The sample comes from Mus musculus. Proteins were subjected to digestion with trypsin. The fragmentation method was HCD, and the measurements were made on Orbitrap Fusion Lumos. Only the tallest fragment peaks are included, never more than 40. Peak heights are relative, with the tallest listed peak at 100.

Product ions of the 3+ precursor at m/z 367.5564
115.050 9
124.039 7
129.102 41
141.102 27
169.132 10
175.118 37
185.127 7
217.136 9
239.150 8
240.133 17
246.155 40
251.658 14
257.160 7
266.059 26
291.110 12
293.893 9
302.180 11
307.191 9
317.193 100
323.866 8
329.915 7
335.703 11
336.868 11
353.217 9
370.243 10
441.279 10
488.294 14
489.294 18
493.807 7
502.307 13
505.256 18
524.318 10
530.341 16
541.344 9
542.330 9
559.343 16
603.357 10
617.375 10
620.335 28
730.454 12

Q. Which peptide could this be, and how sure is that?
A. {"KQLATK[GG]AAR": "confident, 99%"}

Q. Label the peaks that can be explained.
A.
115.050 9 ?
124.039 7 ?
129.102 41 ?
141.102 27 ?
169.132 10 ?
175.118 37 y1
185.127 7 ?
217.136 9 ?
239.150 8 b2-H2O
240.133 17 b2-NH3
246.155 40 y2
251.658 14 ?
257.160 7 b2
266.059 26 ?
291.110 12 ?
293.893 9 ?
302.180 11 ?
307.191 9 ?
317.193 100 y3
323.866 8 ?
329.915 7 ?
335.703 11 ?
336.868 11 ?
353.217 9 b3-NH3
370.243 10 b3
441.279 10 b4
488.294 14 ?
489.294 18 ?
493.807 7 ?
502.307 13 ?
505.256 18 ?
524.318 10 b5-H2O
530.341 16 ?
541.344 9 ?
542.330 9 b5
559.343 16 ?
603.357 10 ?
617.375 10 ?
620.335 28 ?
730.454 12 ?

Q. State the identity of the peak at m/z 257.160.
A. m/z 257.160 is due to b2, that is, the first 2 residues (KQ), charge 1+.

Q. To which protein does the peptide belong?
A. Histone H3.3 (H3-3a, P84244), residues 19 to 27 (shared; other genes: 7).